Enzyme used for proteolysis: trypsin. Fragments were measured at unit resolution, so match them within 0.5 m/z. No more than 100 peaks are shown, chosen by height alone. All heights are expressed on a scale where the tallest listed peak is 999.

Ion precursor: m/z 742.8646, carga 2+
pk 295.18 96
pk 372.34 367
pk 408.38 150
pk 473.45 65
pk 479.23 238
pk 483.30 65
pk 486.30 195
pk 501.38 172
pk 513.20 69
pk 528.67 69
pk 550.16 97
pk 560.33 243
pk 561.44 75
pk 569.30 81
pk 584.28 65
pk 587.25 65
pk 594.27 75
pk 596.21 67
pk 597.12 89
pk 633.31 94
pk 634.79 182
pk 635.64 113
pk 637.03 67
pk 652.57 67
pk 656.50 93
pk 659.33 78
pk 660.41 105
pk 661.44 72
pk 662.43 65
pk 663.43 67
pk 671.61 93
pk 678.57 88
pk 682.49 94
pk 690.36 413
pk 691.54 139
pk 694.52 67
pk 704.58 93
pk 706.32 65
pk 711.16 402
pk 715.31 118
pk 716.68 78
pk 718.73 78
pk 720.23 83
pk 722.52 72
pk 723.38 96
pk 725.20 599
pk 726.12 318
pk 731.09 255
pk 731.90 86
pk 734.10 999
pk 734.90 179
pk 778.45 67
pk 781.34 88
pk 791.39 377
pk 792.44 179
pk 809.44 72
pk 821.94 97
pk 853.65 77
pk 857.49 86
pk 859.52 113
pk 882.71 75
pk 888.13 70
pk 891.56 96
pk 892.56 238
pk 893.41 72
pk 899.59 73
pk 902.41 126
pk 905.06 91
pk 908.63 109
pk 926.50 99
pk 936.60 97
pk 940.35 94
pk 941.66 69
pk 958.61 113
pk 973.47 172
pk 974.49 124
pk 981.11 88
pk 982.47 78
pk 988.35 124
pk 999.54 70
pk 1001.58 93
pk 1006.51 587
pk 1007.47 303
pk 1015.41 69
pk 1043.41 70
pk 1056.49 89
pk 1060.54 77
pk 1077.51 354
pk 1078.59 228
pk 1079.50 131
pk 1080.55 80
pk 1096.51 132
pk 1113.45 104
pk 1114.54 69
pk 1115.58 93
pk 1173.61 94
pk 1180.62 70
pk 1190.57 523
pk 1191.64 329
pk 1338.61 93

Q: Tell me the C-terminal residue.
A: Lysine [K].

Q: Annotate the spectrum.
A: y3 (372.34); y4 (486.30); y5 (633.31); y6 (690.36); y7 (791.39); y8 (892.56); y9 (1006.51); y10 (1077.51); y11 (1190.57); b2 (295.18); b4 (479.23); b9 (999.54); b10 (1113.45); b12 (1338.61); y10-NH3 (1060.54); y11-NH3 (1173.61); b7-NH3 (778.45); b9-NH3 (982.47); b10-NH3 (1096.51); prec-H2O^2 (734.10); y6+i (691.54); y7+i (792.44); y8+i (893.41); y9+i (1007.47); y10+i (1078.59); b10+i (1114.54); y11+i (1191.64)

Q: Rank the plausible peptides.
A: FM(ox)LANTTGFNPQK, 99%

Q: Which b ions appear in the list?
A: b2, b4, b9, b10 and b12.

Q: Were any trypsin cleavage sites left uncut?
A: No missed sites.